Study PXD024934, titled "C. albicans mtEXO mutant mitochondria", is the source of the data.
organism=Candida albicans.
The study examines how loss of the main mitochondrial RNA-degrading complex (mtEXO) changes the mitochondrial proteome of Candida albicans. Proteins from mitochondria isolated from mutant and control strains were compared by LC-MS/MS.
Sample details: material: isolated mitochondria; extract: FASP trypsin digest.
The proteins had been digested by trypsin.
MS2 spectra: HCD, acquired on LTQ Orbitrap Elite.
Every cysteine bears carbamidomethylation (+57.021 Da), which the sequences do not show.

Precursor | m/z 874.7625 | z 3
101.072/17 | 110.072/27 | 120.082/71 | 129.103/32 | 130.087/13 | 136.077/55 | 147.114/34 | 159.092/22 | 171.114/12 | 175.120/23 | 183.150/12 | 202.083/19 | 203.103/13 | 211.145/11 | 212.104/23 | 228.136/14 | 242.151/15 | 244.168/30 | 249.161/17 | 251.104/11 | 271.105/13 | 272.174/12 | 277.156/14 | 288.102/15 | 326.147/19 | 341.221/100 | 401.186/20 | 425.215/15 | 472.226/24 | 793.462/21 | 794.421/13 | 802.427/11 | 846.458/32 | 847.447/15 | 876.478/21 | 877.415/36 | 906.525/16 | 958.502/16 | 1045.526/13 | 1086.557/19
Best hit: NSSYFVDWIPNNVQTAVCSVPPK
P(correct): 0.90
Modifications: only the fixed ones
Theoretical neutral mass: 2621.2584 Da
Explained intensity: 63%
Bonds covered: 6 of 22
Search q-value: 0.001
Observed mass: 2621.266 Da
Peaks accounted for:
mz,ion
101.072,Imm-Q
120.082,Imm-F
129.103,y1-H2O
130.087,y1-NH3
136.077,Imm-Y
147.114,y1
159.092,Imm-W
171.114,y3++
183.150,int(IP-CO)
202.083,b2
211.145,int(IP)
212.104,int(PN)
228.136,int(VQ)
244.168,y2
251.104,int(SY)
271.105,b3-H2O
326.147,int(PNN)
341.221,y3
401.186,int(VDW)
425.215,int(PNNV)
958.502,y9
1086.557,y10